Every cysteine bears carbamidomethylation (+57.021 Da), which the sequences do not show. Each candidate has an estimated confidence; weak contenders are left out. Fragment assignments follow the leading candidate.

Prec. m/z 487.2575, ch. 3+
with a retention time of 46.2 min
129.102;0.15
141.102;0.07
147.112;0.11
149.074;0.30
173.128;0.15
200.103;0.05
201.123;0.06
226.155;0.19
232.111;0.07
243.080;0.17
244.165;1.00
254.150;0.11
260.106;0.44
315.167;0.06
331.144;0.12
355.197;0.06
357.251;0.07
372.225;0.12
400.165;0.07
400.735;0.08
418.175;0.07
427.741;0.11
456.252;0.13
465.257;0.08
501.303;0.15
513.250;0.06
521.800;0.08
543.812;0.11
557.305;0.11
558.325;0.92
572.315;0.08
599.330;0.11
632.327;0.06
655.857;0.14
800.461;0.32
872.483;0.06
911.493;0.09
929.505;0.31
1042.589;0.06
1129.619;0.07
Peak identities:
147.112	y1 +K
244.165	y2 +P
357.251	y3 +L
501.303	y5 +GS
558.325	y6 +G
800.461	y7 +K(gg)
400.735	y7(2+)
929.505	y8 +E
465.257	y8(2+)
1042.589	y9 +I
521.800	y9(2+)
1129.619	y10 +S
260.106	b2 +MQ
331.144	b3 +A
418.175	b4 +S
129.102	y1-18
226.155	y2-18
911.493	y8-18
456.252	y8-18(2+)
655.857	y12-18(2+)
243.080	b2-17
400.165	b4-18
513.250	b5-18
232.111	a2
173.128	int(SI-28)
200.103	int(QA)
201.123	int(SI)
315.167	int(GGSL)
355.197	int(GSLP)
Potential peptides:
1. MQASIEK(gg)GGSLPK (99%)
Modifications: a diglycine remnant of ubiquitin on K7; Chemical formula: C61H106N18O21S; Monoisotopic mass: 1458.7501 Da; Precursor error: +0.4 ppm; Share of listed intensity explained: 81%; Cleavages seen: 10 of 12; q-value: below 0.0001; Protein: Nucleophosmin (NPM1, P06748); Neutral mass: 1458.751 Da

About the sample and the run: Organism(s): Homo sapiens. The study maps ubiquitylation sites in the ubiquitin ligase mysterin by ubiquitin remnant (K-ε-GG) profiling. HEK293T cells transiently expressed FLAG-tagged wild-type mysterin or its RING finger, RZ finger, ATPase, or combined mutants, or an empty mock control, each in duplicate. Recorded for this sample: strain: HEK293T; material: cells; genotype: mysterin ATPase mutant (K2426A/K2775A) overexpression; extract: K-ε-GG ubiquitin remnant peptide enrichment. The proteins underwent trypsin digestion. For these measurements the instrument was Orbitrap Fusion Lumos and fragmentation was done by HCD.